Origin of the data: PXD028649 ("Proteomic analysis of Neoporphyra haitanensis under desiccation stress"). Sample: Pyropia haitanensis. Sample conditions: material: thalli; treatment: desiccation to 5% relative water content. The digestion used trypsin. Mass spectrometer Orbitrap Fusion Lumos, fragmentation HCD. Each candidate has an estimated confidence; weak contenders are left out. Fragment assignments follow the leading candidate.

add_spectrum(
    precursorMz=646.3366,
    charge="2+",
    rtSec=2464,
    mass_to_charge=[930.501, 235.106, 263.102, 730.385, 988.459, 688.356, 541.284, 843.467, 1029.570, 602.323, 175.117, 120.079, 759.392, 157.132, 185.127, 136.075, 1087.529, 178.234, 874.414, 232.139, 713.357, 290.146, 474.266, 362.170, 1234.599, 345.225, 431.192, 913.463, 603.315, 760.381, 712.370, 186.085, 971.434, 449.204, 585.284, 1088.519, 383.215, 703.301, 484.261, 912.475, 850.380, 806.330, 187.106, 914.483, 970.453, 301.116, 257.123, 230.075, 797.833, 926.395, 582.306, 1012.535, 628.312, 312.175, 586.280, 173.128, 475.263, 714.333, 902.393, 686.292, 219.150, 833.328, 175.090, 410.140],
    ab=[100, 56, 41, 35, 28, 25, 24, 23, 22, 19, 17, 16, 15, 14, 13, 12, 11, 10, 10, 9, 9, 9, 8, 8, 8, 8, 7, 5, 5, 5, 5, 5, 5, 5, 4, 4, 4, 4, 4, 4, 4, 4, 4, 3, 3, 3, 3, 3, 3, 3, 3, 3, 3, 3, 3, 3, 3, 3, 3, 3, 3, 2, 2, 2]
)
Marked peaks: 120.079 = immonium F | 175.117 = y1 | 187.106 = int. VS | 232.139 = y2 | 235.106 = a2 | 257.123 = int. QQ | 263.102 = b2 | 345.225 = y3 | 362.170 = b3 | 431.192 = b4-H2O | 449.204 = b4 | 474.266 = y4 | 602.323 = y5 | 712.370 = y6-H2O | 713.357 = y6-NH3 | 730.385 = y6 | 843.467 = y7 | 912.475 = y8-H2O | 913.463 = y8-NH3 | 930.501 = y8 | 1012.535 = y9-NH3 | 1029.570 = y9
Proposed peptide: DFVSLQQEIGR, near certain, 99%
Modified residues: none
Chemical formula: C56H90N16O19
Calculated mass: 1290.6568 Da
Error: +1.4 ppm
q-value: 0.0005
Protein match: Uncharacterized protein (I4F81_005478, A0ACC3BZK3)
Measured neutral mass: 1290.659 Da
Order taken from the database: D1-F2
Apparently also in the isolation window: LAANADM[+15.9949]FVNDAFGTAHR, charge 3, m/z 646.30; its peaks: 185.127 = b2 | 312.175 = y2 | 383.215 = y3 | 484.261 = y4 | 541.284 = y5 | 688.356 = y6 | 759.392 = y7 | 850.380 = b8 | 874.414 = y8 | 988.459 = y9 | 1087.529 = y10 | 1234.599 = y11